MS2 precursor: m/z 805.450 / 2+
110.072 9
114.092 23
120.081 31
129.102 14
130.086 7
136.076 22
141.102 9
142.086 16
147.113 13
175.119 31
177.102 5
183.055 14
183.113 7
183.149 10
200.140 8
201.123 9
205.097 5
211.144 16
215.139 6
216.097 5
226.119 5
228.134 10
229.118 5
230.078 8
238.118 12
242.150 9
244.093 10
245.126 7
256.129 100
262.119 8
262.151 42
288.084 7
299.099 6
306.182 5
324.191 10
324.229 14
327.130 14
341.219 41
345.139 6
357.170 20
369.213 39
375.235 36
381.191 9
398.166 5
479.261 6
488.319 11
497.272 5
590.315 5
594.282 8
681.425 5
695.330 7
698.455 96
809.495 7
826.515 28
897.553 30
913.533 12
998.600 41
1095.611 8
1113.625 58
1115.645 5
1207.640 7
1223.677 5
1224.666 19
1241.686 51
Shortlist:
1) (+27.99)-INIQDTAQPLLISR [85%]
2) another sequence or form [15%]
Chemical formula: C70H120N20O23; Share of listed intensity explained: 76%; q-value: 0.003; Source protein: Piwi-like protein Siwi (LOC118265711, A0A2H1VJ96); Protein positions: 382-395; Species: Spodoptera frugiperda
Ions assigned:
114.092,a1
142.086,b1
175.119,y1
183.113,internal IS-H2O
183.149,internal PL-CO
201.123,internal IS
211.144,internal PL
216.097,internal QD-CO
226.119,internal QP
228.134,a2
238.118,b2-H2O
242.150,internal IQ
244.093,internal QD
245.126,y2-NH3
256.129,b2
262.151,y2
324.229,internal PLL
327.130,internal QDT-H2O
341.219,a3
345.139,internal QDT
369.213,b3
375.235,y3
479.261,b4-H2O
488.319,y4
497.272,b4
681.425,y6-NH3
695.330,b6-H2O
698.455,y6
809.495,y7-NH3
826.515,y7
897.553,y8
998.600,y9
1095.611,y10-H2O
1113.625,y10
1223.677,y11-H2O
1224.666,y11-NH3
1241.686,y11

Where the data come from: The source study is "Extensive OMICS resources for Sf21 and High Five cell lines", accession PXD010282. Species listed for the study: Spodoptera frugiperda and Trichoplusia ni. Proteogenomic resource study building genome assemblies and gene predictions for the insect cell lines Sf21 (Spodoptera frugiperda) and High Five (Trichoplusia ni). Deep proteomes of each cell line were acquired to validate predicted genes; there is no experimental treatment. Sample conditions: strain: Sf21; material: cells; extract: tryptic peptides, high pH reversed-phase prefractionated; method: MaxQuant Andromeda peak list, HCD FTMS. Proteins were proteolysed with trypsin. Processing: isotope clusters collapsed and converted to charge 1; other peaks left as measured.